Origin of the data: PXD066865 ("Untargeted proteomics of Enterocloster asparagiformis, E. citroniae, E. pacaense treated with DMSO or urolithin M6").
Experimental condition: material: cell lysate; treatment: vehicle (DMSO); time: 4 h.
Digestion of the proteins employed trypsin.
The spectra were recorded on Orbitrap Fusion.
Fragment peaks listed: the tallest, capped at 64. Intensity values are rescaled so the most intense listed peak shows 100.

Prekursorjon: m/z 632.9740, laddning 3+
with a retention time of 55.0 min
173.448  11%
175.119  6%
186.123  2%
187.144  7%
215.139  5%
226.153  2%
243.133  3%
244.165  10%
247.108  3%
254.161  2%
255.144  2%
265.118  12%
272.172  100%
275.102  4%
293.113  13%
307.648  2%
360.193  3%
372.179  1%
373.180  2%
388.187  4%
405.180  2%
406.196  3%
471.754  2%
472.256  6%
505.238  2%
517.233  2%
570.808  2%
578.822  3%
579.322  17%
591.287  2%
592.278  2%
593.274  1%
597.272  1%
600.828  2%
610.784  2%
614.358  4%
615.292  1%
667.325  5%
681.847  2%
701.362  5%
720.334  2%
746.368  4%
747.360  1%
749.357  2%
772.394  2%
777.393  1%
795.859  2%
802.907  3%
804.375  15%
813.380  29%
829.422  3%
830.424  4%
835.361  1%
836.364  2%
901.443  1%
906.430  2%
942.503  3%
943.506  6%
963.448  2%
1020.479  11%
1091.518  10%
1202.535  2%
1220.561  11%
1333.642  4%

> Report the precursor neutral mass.
The expression (m/z − 1.00728) × 3 evaluates to 1895.900 Da.

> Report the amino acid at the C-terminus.
Arginine (R).

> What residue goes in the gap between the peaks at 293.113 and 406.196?
Observed 113.083, residue mass 113.084, matched to leucine or isoleucine (L/I).

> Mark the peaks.
175.119 (y1), 272.172 (y2), 591.287 (y5), 360.193 (y6^2+), 681.847 (y13^2+), 746.368 (y14^2+), 802.907 (y15^2+), 293.113 (b2), 406.196 (b3), 906.430 (b8), 813.380 (b15^2+), 254.161 (y2-H2O), 255.144 (y2-NH3), 701.362 (y6-H2O), 275.102 (b2-H2O), 388.187 (b3-H2O), 517.233 (b4-H2O), 747.360 (b14-NH3^2+), 804.375 (b15-H2O^2+), 265.118 (a2), 186.123 (internal GK), 215.139 (internal IE-CO), 243.133 (internal IE)

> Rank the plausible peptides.
EYIEAGKDQSGKGFDPR - very high, 99%

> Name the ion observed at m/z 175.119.
The ion observed at m/z 175.119 is y1. It represents the last residue (R), charge 1+.

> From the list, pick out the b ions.
b2, b3, b8 and b15.